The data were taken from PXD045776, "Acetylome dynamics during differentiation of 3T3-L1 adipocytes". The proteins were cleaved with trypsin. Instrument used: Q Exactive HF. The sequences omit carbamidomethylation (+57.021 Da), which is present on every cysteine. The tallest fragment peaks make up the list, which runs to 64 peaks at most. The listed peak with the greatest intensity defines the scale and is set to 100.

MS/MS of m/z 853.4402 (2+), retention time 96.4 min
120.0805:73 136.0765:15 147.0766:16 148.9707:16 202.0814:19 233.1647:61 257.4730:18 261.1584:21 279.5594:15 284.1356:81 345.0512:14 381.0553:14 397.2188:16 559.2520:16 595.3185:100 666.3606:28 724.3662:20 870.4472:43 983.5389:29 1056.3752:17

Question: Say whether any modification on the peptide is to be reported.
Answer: Nope.

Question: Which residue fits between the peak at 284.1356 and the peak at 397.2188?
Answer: Taking the difference yields 113.0832, in agreement with leucine or isoleucine (L/I), residue mass 113.0841.

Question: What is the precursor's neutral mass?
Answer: Result 1704.866 Da; calc: (m/z − 1.00728) × 2.

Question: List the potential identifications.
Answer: FLNSGGFIGFAPTIHQ
Estimated probability: 99%

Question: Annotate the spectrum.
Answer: {"F immonium": 120.0805, "y1": 147.0766, "internal NS": 202.0814, "a2": 233.1647, "b2": 261.1584, "y2": 284.1356, "y3": 397.2188, "b6-17": 559.2520, "y5": 595.3185, "y6": 666.3606, "y8": 870.4472, "y9": 983.5389}

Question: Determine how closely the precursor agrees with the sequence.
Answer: Using the theoretical m/z of 853.4385, one obtains an error of +2.0 ppm.